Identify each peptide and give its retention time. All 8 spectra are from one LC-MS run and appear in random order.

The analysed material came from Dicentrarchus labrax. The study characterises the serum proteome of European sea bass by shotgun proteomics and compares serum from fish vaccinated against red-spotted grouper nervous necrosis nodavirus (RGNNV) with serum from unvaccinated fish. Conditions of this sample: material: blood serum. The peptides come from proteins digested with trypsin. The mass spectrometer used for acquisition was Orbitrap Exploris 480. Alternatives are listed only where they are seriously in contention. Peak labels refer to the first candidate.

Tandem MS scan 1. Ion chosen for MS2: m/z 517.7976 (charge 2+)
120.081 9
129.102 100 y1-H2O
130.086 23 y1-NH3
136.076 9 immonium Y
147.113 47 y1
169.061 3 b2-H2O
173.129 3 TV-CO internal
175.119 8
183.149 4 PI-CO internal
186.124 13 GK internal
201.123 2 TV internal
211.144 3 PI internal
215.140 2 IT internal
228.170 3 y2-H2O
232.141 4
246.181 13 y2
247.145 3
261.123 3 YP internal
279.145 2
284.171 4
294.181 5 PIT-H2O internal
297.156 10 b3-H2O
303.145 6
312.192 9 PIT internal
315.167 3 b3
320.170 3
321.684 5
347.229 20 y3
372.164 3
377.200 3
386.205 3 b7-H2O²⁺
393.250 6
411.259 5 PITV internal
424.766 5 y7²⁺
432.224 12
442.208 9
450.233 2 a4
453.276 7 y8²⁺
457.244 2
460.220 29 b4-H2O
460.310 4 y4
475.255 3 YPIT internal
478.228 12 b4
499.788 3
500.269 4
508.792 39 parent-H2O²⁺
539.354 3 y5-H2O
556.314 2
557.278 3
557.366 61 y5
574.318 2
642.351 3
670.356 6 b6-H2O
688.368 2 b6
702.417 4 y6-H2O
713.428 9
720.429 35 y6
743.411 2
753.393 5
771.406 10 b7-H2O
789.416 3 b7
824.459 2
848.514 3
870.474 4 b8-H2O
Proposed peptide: EGKYPITVK
Confidence: 0.99
Elution time: 24.1 minutes

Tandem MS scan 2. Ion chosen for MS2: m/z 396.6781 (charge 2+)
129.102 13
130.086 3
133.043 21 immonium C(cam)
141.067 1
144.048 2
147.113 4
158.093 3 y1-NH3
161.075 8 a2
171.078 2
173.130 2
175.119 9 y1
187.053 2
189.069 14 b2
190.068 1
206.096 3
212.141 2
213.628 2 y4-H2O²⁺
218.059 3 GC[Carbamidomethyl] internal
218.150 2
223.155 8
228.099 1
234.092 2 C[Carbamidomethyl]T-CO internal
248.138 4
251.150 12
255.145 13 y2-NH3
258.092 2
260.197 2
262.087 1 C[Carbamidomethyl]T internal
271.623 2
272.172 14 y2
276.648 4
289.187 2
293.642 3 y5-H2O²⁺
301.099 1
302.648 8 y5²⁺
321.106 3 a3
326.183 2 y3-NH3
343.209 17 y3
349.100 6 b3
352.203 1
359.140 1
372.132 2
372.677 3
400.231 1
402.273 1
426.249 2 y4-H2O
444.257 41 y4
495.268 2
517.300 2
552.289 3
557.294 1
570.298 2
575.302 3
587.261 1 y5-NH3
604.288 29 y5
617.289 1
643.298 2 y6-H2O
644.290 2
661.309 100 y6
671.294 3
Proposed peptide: MGC[Carbamidomethyl]TAPR
Confidence: 0.99
Elution time: 14.8 minutes

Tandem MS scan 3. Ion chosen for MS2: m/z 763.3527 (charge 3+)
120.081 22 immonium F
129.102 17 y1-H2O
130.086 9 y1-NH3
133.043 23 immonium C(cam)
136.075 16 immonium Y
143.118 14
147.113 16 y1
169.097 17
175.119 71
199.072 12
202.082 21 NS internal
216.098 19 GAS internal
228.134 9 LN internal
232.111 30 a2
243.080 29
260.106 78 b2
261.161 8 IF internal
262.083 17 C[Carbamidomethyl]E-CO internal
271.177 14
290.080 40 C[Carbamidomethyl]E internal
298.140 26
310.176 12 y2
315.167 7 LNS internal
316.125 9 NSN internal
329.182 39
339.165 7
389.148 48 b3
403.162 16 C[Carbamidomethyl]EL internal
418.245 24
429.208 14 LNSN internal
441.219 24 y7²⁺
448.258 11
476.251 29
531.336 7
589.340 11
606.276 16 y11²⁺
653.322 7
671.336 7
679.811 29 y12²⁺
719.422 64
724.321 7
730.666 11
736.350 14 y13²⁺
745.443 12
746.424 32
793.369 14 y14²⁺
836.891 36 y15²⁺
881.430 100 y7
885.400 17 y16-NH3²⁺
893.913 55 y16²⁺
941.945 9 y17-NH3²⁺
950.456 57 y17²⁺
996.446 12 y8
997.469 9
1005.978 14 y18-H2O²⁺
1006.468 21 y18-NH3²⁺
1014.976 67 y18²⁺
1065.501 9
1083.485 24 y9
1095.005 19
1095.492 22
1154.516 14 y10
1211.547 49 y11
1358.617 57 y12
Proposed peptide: VC[Carbamidomethyl]ELNSNIFGASDPC[Carbamidomethyl]RGTYK
Confidence: 0.99
Elution time: 54.4 minutes

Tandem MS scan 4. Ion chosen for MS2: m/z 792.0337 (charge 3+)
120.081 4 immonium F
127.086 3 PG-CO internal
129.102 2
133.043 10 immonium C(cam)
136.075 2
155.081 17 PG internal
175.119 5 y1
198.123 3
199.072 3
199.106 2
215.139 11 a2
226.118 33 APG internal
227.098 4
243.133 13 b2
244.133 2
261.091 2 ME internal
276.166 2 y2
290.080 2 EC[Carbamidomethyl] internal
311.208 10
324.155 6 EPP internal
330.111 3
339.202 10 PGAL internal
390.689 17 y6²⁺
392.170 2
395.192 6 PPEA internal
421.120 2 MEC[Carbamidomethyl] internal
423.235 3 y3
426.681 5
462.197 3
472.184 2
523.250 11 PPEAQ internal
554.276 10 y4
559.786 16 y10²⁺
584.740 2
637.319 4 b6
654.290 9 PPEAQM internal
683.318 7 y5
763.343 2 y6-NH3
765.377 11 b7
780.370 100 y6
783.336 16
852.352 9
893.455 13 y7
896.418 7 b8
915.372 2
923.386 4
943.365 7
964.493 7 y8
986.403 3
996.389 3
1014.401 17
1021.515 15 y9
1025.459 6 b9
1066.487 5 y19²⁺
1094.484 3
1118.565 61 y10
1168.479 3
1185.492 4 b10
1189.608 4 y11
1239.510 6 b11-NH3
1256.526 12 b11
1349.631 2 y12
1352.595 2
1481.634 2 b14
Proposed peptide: LEPPEAQMEC[Carbamidomethyl]APGALPEMFTR
Confidence: 0.99
Elution time: 85.2 minutes

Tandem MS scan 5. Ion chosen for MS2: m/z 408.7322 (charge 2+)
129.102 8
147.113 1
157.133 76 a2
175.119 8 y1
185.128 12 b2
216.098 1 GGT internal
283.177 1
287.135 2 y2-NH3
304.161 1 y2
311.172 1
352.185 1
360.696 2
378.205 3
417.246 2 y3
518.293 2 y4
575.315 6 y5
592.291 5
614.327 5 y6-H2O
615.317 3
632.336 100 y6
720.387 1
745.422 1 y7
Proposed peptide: AIGGTIER
Confidence: 0.99
Elution time: 22.6 minutes

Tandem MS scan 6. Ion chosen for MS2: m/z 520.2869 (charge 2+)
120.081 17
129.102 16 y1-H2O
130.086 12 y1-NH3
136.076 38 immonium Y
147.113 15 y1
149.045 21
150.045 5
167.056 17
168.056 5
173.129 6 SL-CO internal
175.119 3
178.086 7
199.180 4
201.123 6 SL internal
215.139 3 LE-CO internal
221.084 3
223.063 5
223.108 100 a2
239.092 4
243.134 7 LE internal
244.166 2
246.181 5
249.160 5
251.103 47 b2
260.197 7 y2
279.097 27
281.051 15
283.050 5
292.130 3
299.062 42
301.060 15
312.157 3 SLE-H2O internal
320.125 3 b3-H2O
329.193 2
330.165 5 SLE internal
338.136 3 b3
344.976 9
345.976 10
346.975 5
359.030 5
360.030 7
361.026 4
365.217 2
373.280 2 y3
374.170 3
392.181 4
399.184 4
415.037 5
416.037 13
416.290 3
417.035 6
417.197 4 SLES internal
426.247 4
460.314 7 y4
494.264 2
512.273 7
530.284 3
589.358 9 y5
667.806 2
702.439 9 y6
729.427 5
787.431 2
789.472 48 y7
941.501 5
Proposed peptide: SYSLESLLK
Confidence: 0.99
Elution time: 71.0 minutes

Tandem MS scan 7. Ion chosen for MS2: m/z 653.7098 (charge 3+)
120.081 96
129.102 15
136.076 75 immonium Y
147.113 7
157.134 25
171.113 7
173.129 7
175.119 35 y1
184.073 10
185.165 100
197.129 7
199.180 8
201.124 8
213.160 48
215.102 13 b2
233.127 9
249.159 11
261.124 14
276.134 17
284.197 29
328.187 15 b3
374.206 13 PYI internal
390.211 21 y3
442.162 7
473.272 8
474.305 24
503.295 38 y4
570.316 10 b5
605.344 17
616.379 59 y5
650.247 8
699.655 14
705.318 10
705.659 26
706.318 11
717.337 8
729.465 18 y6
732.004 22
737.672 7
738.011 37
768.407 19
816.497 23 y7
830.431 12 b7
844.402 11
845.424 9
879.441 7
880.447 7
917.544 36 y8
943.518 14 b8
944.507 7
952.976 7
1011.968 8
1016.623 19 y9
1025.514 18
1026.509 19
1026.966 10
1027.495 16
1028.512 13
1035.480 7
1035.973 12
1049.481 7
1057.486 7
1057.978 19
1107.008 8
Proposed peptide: VDLLEPYIVTSIIITNR
Confidence: 0.99
Elution time: 99.6 minutes

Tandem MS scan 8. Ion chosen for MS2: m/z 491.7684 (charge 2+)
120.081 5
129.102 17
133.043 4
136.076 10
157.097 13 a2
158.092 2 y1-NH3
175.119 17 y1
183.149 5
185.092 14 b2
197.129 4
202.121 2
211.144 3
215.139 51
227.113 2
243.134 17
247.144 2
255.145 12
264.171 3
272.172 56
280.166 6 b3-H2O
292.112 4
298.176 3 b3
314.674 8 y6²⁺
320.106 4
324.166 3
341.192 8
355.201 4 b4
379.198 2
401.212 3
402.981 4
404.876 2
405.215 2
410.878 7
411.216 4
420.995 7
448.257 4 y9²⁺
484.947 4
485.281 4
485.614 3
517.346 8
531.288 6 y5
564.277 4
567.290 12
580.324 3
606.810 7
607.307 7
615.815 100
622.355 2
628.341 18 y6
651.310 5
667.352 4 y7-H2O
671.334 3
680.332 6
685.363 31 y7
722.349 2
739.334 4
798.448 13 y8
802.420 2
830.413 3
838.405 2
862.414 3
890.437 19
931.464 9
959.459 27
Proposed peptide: SPLGPPSATR
Confidence: 0.99
Elution time: 26.3 minutes